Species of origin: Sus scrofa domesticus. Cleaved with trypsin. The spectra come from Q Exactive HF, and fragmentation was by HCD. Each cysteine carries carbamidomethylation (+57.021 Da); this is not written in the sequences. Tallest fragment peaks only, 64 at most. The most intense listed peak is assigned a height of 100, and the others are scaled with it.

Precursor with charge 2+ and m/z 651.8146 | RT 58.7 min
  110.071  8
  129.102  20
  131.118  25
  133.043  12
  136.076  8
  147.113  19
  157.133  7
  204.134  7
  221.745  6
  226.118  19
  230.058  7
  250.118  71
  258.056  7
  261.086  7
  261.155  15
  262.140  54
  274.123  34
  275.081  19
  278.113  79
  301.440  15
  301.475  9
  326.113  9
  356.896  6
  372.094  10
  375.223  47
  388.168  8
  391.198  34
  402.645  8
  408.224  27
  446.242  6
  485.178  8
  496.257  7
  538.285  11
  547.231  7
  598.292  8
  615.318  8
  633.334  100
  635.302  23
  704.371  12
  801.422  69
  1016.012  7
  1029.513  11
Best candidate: LCNNPAPQFGGK [0.99]
PTMs: only the fixed ones; Chemical formula: C56H87N17O17S; Calculated mass: 1301.6187 Da; Error: -3.1 ppm; Explained intensity: 43%; Order not fixed by the main ion series: L1-C2, P7-Q8
Labelled peaks:
129.102: y1-H2O
133.043: imm. C(cam)
147.113: y1
204.134: y2
261.155: y3
274.123: b2
388.168: b3
391.198: y4-NH3
408.224: y4
485.178: b4-NH3
633.334: y6
704.371: y7
801.422: y8
1029.513: y10